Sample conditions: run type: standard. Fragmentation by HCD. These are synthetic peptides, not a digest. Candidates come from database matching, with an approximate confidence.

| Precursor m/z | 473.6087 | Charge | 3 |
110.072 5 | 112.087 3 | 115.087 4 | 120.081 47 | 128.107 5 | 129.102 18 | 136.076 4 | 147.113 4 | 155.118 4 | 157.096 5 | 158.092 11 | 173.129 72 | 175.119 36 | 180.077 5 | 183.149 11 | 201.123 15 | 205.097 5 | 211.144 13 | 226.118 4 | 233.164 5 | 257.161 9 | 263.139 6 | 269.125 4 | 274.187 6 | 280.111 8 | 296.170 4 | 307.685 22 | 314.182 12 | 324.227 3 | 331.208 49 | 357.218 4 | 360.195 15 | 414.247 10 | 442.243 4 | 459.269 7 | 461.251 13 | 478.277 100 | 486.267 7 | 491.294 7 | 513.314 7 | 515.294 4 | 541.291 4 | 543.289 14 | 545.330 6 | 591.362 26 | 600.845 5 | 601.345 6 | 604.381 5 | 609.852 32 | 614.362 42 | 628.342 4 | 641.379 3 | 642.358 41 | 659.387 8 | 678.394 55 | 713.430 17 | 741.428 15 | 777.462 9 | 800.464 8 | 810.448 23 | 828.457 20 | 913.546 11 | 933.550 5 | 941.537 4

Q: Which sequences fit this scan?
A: TVERGVVSLFGVR, probability 99%

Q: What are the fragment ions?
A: 112.087 immonium R-NH3; 120.081 immonium F; 129.102 int GV-CO; 157.096 int GV; 158.092 y1-NH3; 173.129 a2; 175.119 y1; 201.123 b2; 205.097 int FG; 257.161 y2-NH3; 274.187 y2; 314.182 y3-NH3; 331.208 y3; 442.243 int VERG; 461.251 y4-NH3; 478.277 y4; 486.267 b4; 515.294 a5; 543.289 b5; 545.330 y10^2; 591.362 y5; 600.845 y11-H2O^2; 601.345 y11-H2O^2 13C; 609.852 y11^2; 614.362 a6; 642.358 b6; 659.387 y12^2; 678.394 y6; 713.430 a7; 741.428 b7; 777.462 y7; 800.464 a8; 810.448 b8-H2O; 828.457 b8; 913.546 a9; 933.550 y9; 941.537 b9

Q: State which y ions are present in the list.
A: y1, y2, y3, y4, y5, y6, y7, y9, y10, y11 and y12.

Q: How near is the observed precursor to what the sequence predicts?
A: Computed m/z 473.6087, giving +0.1 ppm error.

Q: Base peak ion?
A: The identity of the m/z 478.277 peak is y4: the last 4 residues (FGVR), charge 1+.